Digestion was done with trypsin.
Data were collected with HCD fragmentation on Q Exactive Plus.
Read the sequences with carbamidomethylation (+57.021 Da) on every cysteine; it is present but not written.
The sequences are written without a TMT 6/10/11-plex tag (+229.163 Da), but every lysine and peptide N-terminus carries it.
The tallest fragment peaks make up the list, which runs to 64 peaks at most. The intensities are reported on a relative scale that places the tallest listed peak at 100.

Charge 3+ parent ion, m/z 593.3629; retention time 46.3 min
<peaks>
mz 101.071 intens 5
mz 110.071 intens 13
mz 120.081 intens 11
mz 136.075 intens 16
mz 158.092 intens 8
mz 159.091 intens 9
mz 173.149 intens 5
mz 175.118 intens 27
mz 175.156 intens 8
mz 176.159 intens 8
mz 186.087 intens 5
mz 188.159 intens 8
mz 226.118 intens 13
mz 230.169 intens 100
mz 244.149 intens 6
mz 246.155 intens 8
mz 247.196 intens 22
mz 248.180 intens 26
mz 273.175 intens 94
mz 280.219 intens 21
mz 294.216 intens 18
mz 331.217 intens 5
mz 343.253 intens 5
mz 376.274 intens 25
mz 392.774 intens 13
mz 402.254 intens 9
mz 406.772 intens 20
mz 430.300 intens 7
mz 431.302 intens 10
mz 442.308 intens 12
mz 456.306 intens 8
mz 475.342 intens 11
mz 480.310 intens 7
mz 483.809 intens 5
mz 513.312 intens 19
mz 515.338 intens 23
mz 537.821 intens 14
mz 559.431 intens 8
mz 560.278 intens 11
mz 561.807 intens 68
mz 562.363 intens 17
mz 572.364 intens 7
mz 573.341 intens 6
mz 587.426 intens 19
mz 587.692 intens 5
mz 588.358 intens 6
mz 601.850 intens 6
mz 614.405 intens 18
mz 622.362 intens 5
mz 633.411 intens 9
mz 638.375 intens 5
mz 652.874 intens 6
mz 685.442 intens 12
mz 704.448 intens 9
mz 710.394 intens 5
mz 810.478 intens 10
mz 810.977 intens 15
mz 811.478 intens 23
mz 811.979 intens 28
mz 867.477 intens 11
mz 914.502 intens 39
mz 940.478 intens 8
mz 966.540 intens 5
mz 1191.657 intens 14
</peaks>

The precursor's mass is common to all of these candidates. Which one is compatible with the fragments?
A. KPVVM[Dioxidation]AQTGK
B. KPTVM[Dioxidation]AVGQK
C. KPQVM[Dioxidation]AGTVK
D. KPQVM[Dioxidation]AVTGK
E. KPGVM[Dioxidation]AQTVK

C - KPQVM[Dioxidation]AGTVK.

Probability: 90%
Labelled peaks:
ion	m/z
y(1)	376.274
y(2)	475.342
y(4)	633.411
y(5)	704.448
y(6)	867.477
y(7)	966.540
y(9)	1191.657
b(1)	587.426
b(1)^2	294.216
b(3)^2	406.772
b(4)^2	456.306
b(5)^2	537.821
b(6)^2	573.341
b(7)^2	601.850
a(1)	559.431
p-NH3^3	587.692
immonium Q	101.071
cleaved tag	230.169